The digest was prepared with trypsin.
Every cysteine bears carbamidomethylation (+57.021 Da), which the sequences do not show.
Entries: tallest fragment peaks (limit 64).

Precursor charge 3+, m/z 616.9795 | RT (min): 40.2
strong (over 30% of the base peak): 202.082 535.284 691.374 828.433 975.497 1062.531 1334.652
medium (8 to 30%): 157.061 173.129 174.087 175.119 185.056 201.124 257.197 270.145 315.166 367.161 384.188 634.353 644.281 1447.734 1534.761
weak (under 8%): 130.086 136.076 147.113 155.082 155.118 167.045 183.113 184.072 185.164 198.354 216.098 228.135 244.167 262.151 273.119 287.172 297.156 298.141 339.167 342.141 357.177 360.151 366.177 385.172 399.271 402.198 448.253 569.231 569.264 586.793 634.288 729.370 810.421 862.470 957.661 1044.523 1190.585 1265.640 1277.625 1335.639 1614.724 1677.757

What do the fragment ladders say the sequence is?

A neutral mass of 1847.917 Da follows from the precursor at m/z 616.9795 with charge 3+.

Take water plus a proton (19.018) as the start and read the y series from the C-terminus:
y1 175.119: +156.101 = R
y2 262.151: +87.032 = S
y4 448.253: +186.102 = tentatively S + V, order unknown
y5 535.284: +87.031 = S
y6 634.353: +99.069 = V
y7 691.374: +57.021 = G
y8 828.433: +137.059 = H
y9 975.497: +147.064 = F
y10 1062.531: +87.034 = S
y11 1190.585: +128.054 = Q
y12 1277.625: +87.040 = S
y13 1334.652: +57.027 = G
y14 1447.734: +113.082 = L/I
y15 1534.761: +87.027 = S
Going from the last y ion to the whole peptide (MH+): 314.16 = tentatively K + W, order unknown

The b series is read from the N-terminus and starts from a proton (1.007):
b2 202.082: +201.075 = tentatively N + S, order unknown
b3 315.166: +113.084 = L/I
b4 402.198: +87.032 = S

The steps fix [201.075]LSLGSQSFHGVS[186.102]SR, where a mass stands for residues that they leave open. Each L may be isoleucine.

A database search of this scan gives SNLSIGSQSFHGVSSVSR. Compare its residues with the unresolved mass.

The gap of 201.075 is SN, calculated 201.075.
The gap of 186.102 is SV, calculated 186.100.
The whole peptide comes to 1847.913 Da, against 1847.917 measured.

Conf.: 0.99
Peak assignments:
173.129 → internal LS-CO
174.087 → a2
175.119 → y1
183.113 → internal LS-H2O
184.072 → b2-H2O
185.056 → b2-NH3
201.124 → internal LS
202.082 → b2
216.098 → internal SQ
228.135 → internal NL
262.151 → y2
273.119 → internal GSQ
287.172 → a3
297.156 → b3-H2O
298.141 → b3-NH3
315.166 → b3
360.151 → internal GSQS
384.188 → b4-H2O
385.172 → b4-NH3
402.198 → b4
448.253 → y4
535.284 → y5
586.793 → y11-H2O 2+
634.353 → y6
691.374 → y7
810.421 → y8-H2O
828.433 → y8
975.497 → y9
1044.523 → y10-H2O
1062.531 → y10
1190.585 → y11
1277.625 → y12
1334.652 → y13
1447.734 → y14
1534.761 → y15